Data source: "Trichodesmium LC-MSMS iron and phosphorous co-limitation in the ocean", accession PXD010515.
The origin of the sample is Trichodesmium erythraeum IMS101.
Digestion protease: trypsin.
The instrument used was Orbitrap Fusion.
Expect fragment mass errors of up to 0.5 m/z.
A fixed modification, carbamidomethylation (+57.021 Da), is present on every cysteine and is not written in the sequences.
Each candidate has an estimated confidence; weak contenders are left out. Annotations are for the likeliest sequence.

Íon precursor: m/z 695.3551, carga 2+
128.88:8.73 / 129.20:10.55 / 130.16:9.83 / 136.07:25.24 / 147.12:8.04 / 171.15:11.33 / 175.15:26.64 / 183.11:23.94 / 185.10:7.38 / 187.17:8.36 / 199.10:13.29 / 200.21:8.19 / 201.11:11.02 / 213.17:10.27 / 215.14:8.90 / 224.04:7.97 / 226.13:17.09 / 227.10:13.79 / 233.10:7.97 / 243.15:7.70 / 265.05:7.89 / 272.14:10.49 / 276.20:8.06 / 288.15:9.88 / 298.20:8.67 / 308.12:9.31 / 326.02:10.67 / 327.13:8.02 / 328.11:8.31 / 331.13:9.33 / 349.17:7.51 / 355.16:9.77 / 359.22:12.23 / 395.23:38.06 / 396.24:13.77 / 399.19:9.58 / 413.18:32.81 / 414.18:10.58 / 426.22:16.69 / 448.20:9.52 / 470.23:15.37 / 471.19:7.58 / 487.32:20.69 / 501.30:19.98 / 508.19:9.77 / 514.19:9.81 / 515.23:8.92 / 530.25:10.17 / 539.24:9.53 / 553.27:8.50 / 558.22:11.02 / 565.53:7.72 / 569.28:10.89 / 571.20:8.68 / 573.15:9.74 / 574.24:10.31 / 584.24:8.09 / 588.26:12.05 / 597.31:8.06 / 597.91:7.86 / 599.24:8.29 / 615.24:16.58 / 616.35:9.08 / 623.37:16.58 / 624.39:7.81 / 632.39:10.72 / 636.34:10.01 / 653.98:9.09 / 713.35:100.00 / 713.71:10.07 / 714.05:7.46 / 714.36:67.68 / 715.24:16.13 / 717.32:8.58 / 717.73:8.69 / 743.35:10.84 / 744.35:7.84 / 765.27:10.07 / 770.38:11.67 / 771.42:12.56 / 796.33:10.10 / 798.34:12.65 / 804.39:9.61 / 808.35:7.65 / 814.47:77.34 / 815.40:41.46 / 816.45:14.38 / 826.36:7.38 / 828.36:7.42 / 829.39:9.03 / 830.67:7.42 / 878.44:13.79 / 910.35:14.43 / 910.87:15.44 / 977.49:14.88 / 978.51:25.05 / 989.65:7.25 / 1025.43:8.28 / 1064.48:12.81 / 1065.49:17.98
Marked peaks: 175.15 (y1+ +R), 288.15 (y2+ +I), 359.22 (y3+ +A), 487.32 (y4+ +Q), 616.35 (y5+ +E), 713.35 (y6+ +P), 814.47 (y7+ +T), 977.49 (y8+ +Y), 1064.48 (y9+ +S), 213.17 (b2+ +[-17.0265]-QT), 413.18 (b4+ +IS), 470.23 (y4-NH3+), 308.12 (b3-H2O+), 395.23 (b4-H2O+), 558.22 (b5-H2O+), 185.10 (a2+), 298.20 (a3+), 136.07 (Y immonium), 414.18 (b4+ isotope), 815.40 (y7+ isotope)
Shortlist:
1. [-17.0265]-QTISYTPEQAIR (very high)
PTMs: cyclisation to pyroglutamate on the N-terminus
Elemental formula: C61H96N16O21
Monoisotopic mass: 1388.6936 Da
Precursor mass error: +1.5 ppm
Matched intensity: 35%
Bonds covered: 10 of 11
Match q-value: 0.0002
Protein: Dihydropteroate synthase (Tery_0697, Q118E2)
Location: 54-65
Taxon: Trichodesmium erythraeum
Observed mass: 1388.696 Da
Stretches of unproven order: Q1-T2